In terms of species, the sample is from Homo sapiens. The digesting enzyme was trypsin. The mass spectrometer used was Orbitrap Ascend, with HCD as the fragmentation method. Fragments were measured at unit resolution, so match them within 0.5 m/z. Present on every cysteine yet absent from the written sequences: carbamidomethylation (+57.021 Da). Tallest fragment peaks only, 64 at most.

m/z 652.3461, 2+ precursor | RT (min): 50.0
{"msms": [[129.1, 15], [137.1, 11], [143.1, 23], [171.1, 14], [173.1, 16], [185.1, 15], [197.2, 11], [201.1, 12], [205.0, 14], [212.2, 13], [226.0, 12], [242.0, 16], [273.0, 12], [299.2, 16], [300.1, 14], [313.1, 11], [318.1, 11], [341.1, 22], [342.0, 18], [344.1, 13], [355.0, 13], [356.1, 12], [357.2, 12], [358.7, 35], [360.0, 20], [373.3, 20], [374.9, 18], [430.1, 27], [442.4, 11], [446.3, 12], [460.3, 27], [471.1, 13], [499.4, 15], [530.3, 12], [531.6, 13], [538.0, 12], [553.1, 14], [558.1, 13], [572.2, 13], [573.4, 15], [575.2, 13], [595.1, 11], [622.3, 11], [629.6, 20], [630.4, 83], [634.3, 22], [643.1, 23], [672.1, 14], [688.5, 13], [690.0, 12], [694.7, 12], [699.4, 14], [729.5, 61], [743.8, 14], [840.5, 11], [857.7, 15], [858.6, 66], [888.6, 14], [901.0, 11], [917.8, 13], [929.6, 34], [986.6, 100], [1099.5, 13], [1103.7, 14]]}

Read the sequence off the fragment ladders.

Given a precursor m/z of 652.3461 and a charge of 2+, the neutral mass equals 1302.678 Da.

y series, C-terminal end first, starting from the mass of water plus a proton (19.018):
y? 185.1: +166.1 = a gap (residues unknown)
y? 373.3: +188.2 = a gap, perhaps G + M, or S + T
y? 460.3: +87.0 = S
y? 573.4: +113.1 = L/I
y? 630.4: +57.0 = G
y? 729.5: +99.1 = V
y? 858.6: +129.1 = E
y? 929.6: +71.0 = A
y? 986.6: +57.0 = G
Spacing between the final y ion and MH+: 317.1 = a gap, perhaps M + W

b ions, from the N-terminus, starting at a proton (1.007):
b2 205.0: +204.0 = a gap, perhaps F + G, or G + M(+15.99)
b3 318.1: +113.1 = L/I
b? 446.3: +128.2 = a gap, perhaps K/Q, or A + G

The steps fix [204.0]LGAEVGLS[188.2][166.1], where a mass stands for residues that they leave open. Each L may be isoleucine.

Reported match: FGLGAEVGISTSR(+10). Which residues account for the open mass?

Gap 204.0 -> FG (204.090)
Gap 188.2 -> TS (188.080)
Gap 166.1 -> R(+10) (166.109)
Total: 1302.681 Da calculated, 1302.678 Da from the precursor.

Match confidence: 99%
Peak assignments: 986.6 [y10] | 630.4 [y6] | 858.6 [y8] | 729.5 [y7] | 929.6 [y9] | 460.3 [y4] | 373.3 [y3] | 185.1 [y1] | 573.4 [y5] | 205.0 [b2] | 357.2 [b4-H2O] | 446.3 [b5] | 840.5 [y8-H2O] | 318.1 [b3]